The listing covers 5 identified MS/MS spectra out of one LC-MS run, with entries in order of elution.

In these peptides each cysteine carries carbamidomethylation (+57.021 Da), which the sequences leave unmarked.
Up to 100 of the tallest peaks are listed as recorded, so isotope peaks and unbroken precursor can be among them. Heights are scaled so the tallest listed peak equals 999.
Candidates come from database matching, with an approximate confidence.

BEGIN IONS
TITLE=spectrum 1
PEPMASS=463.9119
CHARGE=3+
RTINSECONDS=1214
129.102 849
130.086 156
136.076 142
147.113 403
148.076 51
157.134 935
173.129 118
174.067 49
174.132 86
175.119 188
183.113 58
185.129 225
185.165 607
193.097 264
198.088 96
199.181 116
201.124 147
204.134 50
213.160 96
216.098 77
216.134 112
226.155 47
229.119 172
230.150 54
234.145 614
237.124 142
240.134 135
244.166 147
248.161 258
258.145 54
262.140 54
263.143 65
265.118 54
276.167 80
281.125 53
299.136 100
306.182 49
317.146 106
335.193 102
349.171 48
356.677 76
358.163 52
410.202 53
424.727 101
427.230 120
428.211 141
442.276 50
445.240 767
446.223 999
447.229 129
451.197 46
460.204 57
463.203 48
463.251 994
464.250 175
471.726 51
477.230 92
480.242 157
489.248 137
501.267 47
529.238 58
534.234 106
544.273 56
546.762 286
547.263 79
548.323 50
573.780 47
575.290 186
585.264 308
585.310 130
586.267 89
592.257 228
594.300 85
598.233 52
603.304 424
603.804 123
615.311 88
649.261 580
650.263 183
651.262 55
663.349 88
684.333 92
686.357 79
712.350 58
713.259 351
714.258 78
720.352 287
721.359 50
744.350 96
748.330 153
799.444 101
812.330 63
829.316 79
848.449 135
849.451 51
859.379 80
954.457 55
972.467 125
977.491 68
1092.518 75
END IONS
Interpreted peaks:
y1 +K	147.113
y2 +S	234.145
y3 +D	349.171
y4 +Q	477.230
y5 +D	592.257
y6 +K	720.352
y7 +K	848.449
y7++	424.727
y8 +E	977.491
y8++	489.248
y9 +D	1092.518
y9++	546.762
y10++ +L	603.304
b2 +AL	185.129
y1-H2O	129.102
y1-NH3	130.086
y2-H2O	216.134
y4-NH3	460.204
y8-H2O++	480.242
y10-H2O++	594.300
a2	157.134
internal LDE	358.163
internal DEKK	501.267
y9++ 13C	547.263
y10++ 13C	603.804
y6 13C	721.359
y7 13C	849.451
Rank 1: ALLDEKKDQDSK
Assignment confidence: very strong
Matched intensity: 35%; Order not fixed by the main ion series: A1-L2

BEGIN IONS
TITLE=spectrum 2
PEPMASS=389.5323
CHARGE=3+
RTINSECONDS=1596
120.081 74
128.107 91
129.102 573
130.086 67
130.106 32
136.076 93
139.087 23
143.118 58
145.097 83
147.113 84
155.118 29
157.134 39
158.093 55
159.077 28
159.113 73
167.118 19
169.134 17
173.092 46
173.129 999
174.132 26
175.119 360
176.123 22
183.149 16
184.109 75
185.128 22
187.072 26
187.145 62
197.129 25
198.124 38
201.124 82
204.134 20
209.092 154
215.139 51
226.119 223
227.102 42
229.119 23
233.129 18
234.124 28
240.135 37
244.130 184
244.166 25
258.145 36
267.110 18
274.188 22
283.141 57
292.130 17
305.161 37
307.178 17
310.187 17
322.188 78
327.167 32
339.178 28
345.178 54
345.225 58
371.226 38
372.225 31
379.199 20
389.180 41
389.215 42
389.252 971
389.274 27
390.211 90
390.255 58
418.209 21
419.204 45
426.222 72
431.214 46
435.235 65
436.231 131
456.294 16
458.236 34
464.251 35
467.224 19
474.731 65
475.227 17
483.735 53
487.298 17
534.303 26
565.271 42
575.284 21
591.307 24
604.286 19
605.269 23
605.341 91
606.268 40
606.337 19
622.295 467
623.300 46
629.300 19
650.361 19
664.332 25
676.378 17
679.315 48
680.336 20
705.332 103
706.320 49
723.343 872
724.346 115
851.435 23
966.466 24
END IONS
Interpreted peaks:
y1 +R	175.119
y2 +F	322.188
y3 +N	436.231
y4 +E	565.271
y4++	283.141
y5 +G	622.295
y6 +T	723.343
y7 +K	851.435
y7++	426.222
y8 +D	966.466
y8++	483.735
b2 +SI	201.124
y1-NH3	158.093
y2-NH3	305.161
y3-NH3	419.204
y5-H2O	604.286
y5-NH3	605.269
y6-H2O	705.332
y6-NH3	706.320
y8-H2O++	474.731
a2	173.129
internal TG	159.077
internal GE	187.072
internal ID	229.119
internal DK	244.130
internal DKT-H2O	327.167
internal DKT	345.178
imm. F	120.081
a2 13C	174.132
y1 13C	176.123
y5 13C	623.300
y6 13C	724.346
Rank 1: SIDKTGENFR
Assignment confidence: very strong
Matched intensity: 50%; Order not fixed by the main ion series: S1-I2

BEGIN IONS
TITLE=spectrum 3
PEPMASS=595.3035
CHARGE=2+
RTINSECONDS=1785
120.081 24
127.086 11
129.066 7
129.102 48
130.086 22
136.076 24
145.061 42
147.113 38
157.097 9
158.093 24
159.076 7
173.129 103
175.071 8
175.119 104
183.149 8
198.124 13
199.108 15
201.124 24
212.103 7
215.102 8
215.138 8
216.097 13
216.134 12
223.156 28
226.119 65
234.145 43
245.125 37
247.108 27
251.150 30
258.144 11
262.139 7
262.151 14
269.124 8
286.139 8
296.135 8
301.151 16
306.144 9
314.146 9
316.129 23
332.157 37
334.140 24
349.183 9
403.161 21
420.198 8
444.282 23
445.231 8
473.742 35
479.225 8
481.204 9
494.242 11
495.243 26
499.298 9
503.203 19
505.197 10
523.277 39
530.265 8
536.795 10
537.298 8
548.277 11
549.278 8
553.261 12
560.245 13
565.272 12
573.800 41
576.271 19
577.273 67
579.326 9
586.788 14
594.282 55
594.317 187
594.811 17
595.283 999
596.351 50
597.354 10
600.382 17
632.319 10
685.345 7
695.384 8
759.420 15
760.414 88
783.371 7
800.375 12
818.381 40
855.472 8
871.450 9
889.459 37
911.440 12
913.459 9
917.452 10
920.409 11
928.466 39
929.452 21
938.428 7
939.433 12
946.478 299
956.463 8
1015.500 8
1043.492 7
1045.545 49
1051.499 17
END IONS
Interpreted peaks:
y1 +K	147.113
y2 +S	234.145
y4 +PL	444.282
y5 +R	600.382
y6 +C	760.414
y7 +E	889.459
y7++	445.231
y8 +G	946.478
y8++	473.742
y9 +V	1045.545
y9++	523.277
b1 +[Carbamyl]-T	145.061
b3 +VG	301.151
b8	956.463
b9 +S	1043.492
y1-H2O	129.102
y1-NH3	130.086
y7-H2O	871.450
y8-H2O	928.466
y8-NH3	929.452
b2-H2O	226.119
b8-NH3	939.433
a2	216.134
a9	1015.500
parent-NH3++	586.788
internal VG	157.097
internal LS-CO	173.129
internal LS	201.124
internal VGE	286.139
internal GECR	503.203
Rank 1: [Carbamyl]-TVGECRPLSK
Assignment confidence: very strong
Matched intensity: 33%; Order not fixed by the main ion series: P7-L8

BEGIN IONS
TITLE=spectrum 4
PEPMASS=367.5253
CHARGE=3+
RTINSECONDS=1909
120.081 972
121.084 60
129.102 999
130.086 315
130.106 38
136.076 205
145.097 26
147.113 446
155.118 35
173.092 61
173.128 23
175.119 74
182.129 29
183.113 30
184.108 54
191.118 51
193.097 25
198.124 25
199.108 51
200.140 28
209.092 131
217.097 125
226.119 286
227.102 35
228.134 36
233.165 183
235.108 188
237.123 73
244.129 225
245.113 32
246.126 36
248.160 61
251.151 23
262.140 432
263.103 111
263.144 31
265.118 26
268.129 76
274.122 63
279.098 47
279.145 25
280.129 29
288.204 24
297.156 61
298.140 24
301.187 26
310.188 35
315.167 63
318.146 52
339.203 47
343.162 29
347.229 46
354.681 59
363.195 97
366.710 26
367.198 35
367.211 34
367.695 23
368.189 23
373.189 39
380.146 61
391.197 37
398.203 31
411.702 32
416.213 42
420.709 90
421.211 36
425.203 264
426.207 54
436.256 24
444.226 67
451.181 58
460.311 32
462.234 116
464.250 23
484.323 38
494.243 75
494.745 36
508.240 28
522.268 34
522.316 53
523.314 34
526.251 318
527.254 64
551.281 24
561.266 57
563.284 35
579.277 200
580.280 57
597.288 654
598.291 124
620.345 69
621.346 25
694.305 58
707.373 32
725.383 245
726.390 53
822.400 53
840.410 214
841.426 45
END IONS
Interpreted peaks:
y1 +K	147.113
y2 +D	262.140
y3 +Y	425.203
y4 +T	526.251
y5 +A	597.288
y6 +K	725.383
y6++	363.195
y7 +D	840.410
y7++	420.709
y8++ +F	494.243
y1-H2O	129.102
y1-NH3	130.086
y2-H2O	244.129
y2-NH3	245.113
y4-H2O	508.240
y5-H2O	579.277
y6-H2O	707.373
y6-NH3++	354.681
b7-NH3	822.400
b7-NH3++	411.702
a2	233.165
internal AT-CO	145.097
internal AT	173.092
internal KA	200.140
internal FD-CO	235.108
internal TY-CO	237.123
internal FD	263.103
internal TY	265.118
internal YD	279.098
internal KAT	301.187
internal DKA	315.167
internal TYD	380.146
internal FDK	391.197
internal DKAT	416.213
internal ATYD	451.181
internal FDKA	462.234
internal KATY	464.250
imm. F	120.081
imm. Y	136.076
imm. F 13C	121.084
y1-H2O 13C	130.106
y2 13C	263.144
y7++ 13C	421.211
y3 13C	426.207
y8++ 13C	494.745
y4 13C	527.254
y5-H2O 13C	580.280
y5 13C	598.291
y6 13C	726.390
Rank 1: LFDKATYDK
Assignment confidence: very strong
Matched intensity: 76%; Order not fixed by the main ion series: none

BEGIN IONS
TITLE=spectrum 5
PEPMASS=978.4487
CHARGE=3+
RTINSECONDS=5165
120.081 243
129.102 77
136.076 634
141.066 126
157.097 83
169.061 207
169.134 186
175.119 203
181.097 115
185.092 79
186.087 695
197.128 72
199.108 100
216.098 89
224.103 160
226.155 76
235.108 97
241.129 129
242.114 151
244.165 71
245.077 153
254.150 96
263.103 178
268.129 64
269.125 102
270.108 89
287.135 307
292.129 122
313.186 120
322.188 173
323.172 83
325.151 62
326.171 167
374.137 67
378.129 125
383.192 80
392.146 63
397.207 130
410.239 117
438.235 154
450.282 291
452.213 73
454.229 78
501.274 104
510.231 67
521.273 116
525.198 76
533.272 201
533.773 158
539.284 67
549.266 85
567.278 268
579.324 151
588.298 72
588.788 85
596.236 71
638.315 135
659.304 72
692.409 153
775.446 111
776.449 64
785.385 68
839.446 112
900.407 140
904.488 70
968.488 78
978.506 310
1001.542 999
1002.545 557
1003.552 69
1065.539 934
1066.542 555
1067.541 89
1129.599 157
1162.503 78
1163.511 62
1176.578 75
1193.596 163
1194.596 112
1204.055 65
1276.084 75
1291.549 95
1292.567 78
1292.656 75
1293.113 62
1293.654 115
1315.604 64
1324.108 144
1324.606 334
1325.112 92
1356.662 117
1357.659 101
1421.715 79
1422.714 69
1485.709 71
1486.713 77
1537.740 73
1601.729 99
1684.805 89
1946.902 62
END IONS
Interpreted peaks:
y1 +R	175.119
y2 +F	322.188
y3 +K	450.282
y4 +E	579.324
y5 +L	692.409
y6 +M[Oxidation]	839.446
y7 +E	968.488
y8 +P	1065.539
y8++	533.272
y9 +Q	1193.596
y10 +Y	1356.662
y11 +E	1485.709
y22++	1324.108
b2 +AN	186.087
b3 +T	287.135
y6-CH4SO	775.446
y7-CH4SO	904.488
y8-CH4SO	1001.542
y8-CH4SO++	501.274
y9-CH4SO	1129.599
y9-NH3	1176.578
y9-H2O++	588.298
y9-NH3++	588.788
y10-CH4SO	1292.656
y11-CH4SO	1421.715
b2-NH3	169.061
b3-H2O	269.125
b3-NH3	270.108
b6-H2O	510.231
b13-H2O	1315.604
internal PS-CO	157.097
internal PV-CO	169.134
internal TP-H2O	181.097
internal PS	185.092
internal PV	197.128
internal TP	199.108
internal NT	216.098
internal PSG-H2O	224.103
internal FD-CO	235.108
internal PSG	242.114
internal DE	245.077
internal GPV	254.150
internal FD	263.103
internal YQ	292.129
internal PVE	326.171
internal PEM[Oxidation]	374.137
internal DFD	378.129
internal GPVE	383.192
internal FDE	392.146
internal PVEA	397.207
internal PSGPV	438.235
internal FDFD	525.198
internal PSGPVE	567.278
internal PVEAFD	659.304
imm. F	120.081
imm. Y	136.076
y8++ 13C	533.773
y6-CH4SO 13C	776.449
y8-CH4SO 13C	1002.545
y8-CH4SO 13C2	1003.552
y8 13C	1066.542
y8 13C2	1067.541
y9 13C	1194.596
y10-CH4SO 13C	1293.654
y22++ 13C	1324.606
y22++ 13C2	1325.112
y10 13C	1357.659
y11-CH4SO 13C	1422.714
y11 13C	1486.713
Rank 1: ANTPSGPVEAFDFDEYQPEM[Oxidation]LEKFR
Assignment confidence: very strong
Matched intensity: 81%; Order not fixed by the main ion series: A1-N2, P4-D14

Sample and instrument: The biological material was derived from Homo sapiens. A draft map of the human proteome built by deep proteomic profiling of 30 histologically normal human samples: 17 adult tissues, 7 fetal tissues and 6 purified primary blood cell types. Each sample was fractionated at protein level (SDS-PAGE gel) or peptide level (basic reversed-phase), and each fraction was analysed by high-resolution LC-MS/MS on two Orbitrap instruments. Recorded for this sample: clinical group: histologically normal; time: fetal; material: liver; extract: basic reversed-phase peptide fractionation; method: basic reversed-phase fractionation, LTQ Orbitrap Elite; fraction: 07. MS2 fragmentation method: HCD.